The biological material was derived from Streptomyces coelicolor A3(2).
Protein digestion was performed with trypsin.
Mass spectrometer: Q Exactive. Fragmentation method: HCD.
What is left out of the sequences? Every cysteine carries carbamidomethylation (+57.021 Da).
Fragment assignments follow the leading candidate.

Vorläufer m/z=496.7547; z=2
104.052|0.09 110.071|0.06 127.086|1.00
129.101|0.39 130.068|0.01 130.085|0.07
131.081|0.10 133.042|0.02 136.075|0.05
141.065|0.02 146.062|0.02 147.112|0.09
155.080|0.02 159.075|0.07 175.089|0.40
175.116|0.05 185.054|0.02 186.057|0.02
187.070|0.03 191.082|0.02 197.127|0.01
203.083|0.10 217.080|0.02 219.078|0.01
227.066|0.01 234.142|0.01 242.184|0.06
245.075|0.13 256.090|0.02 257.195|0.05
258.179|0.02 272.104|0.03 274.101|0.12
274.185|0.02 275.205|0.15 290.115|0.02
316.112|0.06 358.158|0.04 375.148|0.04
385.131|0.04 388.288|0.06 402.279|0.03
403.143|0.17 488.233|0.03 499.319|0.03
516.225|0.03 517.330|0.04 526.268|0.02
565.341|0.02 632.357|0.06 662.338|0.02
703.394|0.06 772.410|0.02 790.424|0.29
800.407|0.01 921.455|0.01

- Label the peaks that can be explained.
  147.112 y1; 275.205 y2; 388.288 y3; 517.330 y4; 632.357 y5; 703.394 y6; 790.424 y7; 921.455 y8; 203.083 b2; 290.115 b3; 129.101 y1-H2O; 130.085 y1-NH3; 257.195 y2-H2O; 258.179 y2-NH3; 499.319 y4-H2O; 772.410 y7-H2O; 272.104 b3-H2O; 175.089 a2; 256.090 internal SAD-H2O; 274.101 internal SAD; 316.112 internal ADE; 358.158 internal DEI; 403.143 internal SADE; 104.052 imm(M)

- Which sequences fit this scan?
  AMSADEIKK, 99%

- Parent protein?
  Large ribosomal subunit protein uL10 (rplJ, P41103), residues 114 to 122.